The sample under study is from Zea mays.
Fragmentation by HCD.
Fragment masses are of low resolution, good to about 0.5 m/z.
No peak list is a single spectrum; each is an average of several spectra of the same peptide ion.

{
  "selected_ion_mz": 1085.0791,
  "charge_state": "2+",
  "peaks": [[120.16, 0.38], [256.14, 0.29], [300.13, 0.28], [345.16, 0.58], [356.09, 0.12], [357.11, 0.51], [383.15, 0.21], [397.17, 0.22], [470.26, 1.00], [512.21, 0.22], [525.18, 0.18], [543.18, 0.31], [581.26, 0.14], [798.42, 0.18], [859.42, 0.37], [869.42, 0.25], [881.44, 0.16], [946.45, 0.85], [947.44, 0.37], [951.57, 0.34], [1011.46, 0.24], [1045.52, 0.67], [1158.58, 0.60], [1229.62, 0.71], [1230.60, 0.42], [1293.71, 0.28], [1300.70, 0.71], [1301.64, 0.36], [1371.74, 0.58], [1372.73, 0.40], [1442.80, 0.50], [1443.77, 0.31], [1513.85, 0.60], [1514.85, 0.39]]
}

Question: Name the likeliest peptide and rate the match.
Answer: DQLADIAAAAALVSSQALDAVR
Posterior probability: 0.99

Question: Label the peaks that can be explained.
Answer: 345.16 [y3 +AVR] | 859.42 [y8] | 946.45 [y9 +S] | 1045.52 [y10 +V] | 1158.58 [y11 +L] | 1229.62 [y12 +A] | 1300.70 [y13 +A] | 1371.74 [y14 +A] | 1442.80 [y15 +A] | 1513.85 [y16 +A] | 357.11 [b3 +DQL] | 543.18 [b5 +AD] | 798.42 [b8 +IAA] | 869.42 [b9 +A] | 1011.46 [b11 +AA] | 256.14 [y2-H2O] | 525.18 [b5-H2O] | 1293.71 [b14-NH3] | 947.44 [y9 M+1] | 1230.60 [y12 M+1] | 1301.64 [y13 M+1] | 1372.73 [y14 M+1] | 1443.77 [y15 M+1] | 1514.85 [y16 M+1]

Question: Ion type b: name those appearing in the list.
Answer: b3, b5, b8, b9 and b11.